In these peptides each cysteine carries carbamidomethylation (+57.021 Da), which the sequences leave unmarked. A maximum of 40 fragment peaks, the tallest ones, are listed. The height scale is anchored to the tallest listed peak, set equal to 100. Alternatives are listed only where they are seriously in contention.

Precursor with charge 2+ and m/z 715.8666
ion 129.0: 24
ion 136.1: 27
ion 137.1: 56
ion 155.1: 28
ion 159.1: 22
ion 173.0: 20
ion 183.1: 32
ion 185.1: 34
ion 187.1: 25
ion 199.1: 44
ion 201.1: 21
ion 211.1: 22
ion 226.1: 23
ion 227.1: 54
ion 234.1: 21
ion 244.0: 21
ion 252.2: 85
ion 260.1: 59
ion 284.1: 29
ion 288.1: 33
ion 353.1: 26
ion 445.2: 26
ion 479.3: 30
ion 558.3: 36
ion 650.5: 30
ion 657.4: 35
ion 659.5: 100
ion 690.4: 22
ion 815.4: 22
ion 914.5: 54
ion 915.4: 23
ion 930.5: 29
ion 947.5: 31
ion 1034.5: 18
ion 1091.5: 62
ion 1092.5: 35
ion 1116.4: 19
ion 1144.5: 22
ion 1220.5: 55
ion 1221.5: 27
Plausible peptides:
1) LPEGSSGLSSYTPK[Label:13C(6)15N(2)]	99%
Modifications: a heavy SILAC label on K14
Molecular formula: C56[13C]6H99N13[15N]2O23
Monoisotopic mass: 1429.7180 Da
Precursor mass error: +0.4 ppm
Explained intensity: 53%
Bonds covered: 10 of 13
From protein: Taperin (TPRN, Q4KMQ1)
Taxon: Homo sapiens
Peak annotations: 136.1: imm(Y) | 137.1: y1-H2O | 155.1: y1 | 183.1: a2 | 211.1: b2 | 234.1: y2-H2O | 252.2: y2 | 353.1: y3 | 650.5: y13-H2O 2+ | 659.5: y13 2+ | 690.4: y6 | 915.4: b10 | 930.5: y9-NH3 | 947.5: y9 | 1034.5: y10 | 1091.5: y11 | 1092.5: y11 isotope | 1220.5: y12 | 1221.5: y12 isotope

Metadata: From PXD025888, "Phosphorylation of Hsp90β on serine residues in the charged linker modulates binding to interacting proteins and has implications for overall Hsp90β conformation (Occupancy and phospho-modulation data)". The sample is from Homo sapiens. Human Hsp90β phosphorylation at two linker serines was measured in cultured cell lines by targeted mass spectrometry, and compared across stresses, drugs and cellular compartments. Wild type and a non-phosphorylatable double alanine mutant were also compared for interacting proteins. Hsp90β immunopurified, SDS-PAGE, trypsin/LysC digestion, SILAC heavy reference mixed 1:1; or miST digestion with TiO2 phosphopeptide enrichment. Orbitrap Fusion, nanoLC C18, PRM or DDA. Data acquired on Orbitrap Fusion. The fragment scans are low resolution (about ±0.5 m/z).